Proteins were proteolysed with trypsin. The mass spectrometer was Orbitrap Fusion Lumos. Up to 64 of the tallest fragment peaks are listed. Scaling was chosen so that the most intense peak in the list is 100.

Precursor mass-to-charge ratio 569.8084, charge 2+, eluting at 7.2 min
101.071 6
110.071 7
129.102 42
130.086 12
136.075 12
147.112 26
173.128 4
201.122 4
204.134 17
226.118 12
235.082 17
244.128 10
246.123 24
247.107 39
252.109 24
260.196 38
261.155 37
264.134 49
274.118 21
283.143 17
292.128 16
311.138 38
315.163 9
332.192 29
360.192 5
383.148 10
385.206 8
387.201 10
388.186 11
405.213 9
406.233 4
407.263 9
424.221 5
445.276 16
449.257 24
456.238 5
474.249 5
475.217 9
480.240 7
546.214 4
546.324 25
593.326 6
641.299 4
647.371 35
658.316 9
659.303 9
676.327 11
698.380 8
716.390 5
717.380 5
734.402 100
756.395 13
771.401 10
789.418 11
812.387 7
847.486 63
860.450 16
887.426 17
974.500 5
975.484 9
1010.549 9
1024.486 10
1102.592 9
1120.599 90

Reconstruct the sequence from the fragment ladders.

Neutral precursor mass: 1137.602 Da, from m/z 569.8084 at charge 2+.

Series: y; read from: C-terminus; start: water plus a proton (19.018):
y1 147.112: +128.094 = K
y2 261.155: +114.043 = N
y3 332.192: +71.037 = A
y4 445.276: +113.084 = L/I
y5 546.324: +101.048 = T
y6 647.371: +101.047 = T
y7 734.402: +87.031 = S
y8 847.486: +113.084 = L/I
y9 1010.549: +163.063 = Y
Beyond the last y ion, up to the whole peptide (MH+): 128.06 = Q

With a proton (1.007) as the starting point, the b ladder from the N-terminus reads:
b2 292.128: +291.121 = a gap (could be Q + Y, in either order)
b3 405.213: +113.085 = L/I

The peptide QYLSTTLANK is the match, with a theoretical mass of 1137.603 Da. Telling L from I takes more than these masses.

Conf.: 99%
Ion assignments: 101.071 a1 | 129.102 y1-H2O | 130.086 y1-NH3 | 136.075 Imm-Y | 147.112 y1 | 173.128 LS-CO internal | 201.122 LS internal | 244.128 y2-NH3 | 261.155 y2 | 264.134 a2 | 274.118 b2-H2O | 292.128 b2 | 315.163 y3-NH3 | 332.192 y3 | 387.201 b3-H2O | 388.186 b3-NH3 | 405.213 b3 | 445.276 y4 | 475.217 b4-NH3 | 546.324 y5 | 647.371 y6 | 676.327 b6-H2O | 716.390 y7-H2O | 717.380 y7-NH3 | 734.402 y7 | 789.418 b7-H2O | 847.486 y8 | 860.450 b8-H2O | 974.500 b9-H2O | 975.484 b9-NH3 | 1010.549 y9
Likely co-fragmented peptide: NHMYLFEGK [z=2] - 204.134 y2 | 252.109 b2 | 383.148 b3 | 546.214 b4 | 593.326 y5 | 756.395 y6 | 887.426 y7 | 1024.486 y8